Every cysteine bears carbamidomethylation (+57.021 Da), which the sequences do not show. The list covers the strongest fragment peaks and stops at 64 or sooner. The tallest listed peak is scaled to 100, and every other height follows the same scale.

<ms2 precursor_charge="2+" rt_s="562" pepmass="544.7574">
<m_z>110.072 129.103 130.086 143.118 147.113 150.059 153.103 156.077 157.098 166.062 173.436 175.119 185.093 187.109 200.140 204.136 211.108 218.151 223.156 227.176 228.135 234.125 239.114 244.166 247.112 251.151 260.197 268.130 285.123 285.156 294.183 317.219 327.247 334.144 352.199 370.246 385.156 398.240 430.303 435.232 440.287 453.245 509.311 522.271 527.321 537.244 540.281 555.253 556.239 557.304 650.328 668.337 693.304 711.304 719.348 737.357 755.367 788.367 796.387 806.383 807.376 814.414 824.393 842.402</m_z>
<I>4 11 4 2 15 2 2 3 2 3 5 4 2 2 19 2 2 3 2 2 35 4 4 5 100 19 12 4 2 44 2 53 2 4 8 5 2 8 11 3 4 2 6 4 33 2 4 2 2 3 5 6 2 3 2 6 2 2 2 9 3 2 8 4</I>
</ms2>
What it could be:
- IHTTSQSSPM - near certain, 99%
PTMs: none
Formula: C44H73N13O17S
Share of listed intensity explained: 34%
Protein match: DNA-directed RNA polymerases II, IV and V subunit 11 (NRPB11, Q38859)
Location: 75-84
Termini: one end was not made by the enzyme
Order not shown by the fragments: I1-H2
Interpreted peaks:
110.072: Imm-H
150.059: y1
223.156: a2
247.112: y2
251.151: b2
334.144: y3
352.199: b3
435.232: b4-H2O
453.245: b4
522.271: b5-H2O
540.281: b5
650.328: b6-H2O
668.337: b6
737.357: b7-H2O
755.367: b7
824.393: b8-H2O
842.402: b8

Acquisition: Taxon: Arabidopsis thaliana. The peptides come from proteins digested with trypsin. Peptides were fragmented with HCD and the spectra were recorded on Q Exactive.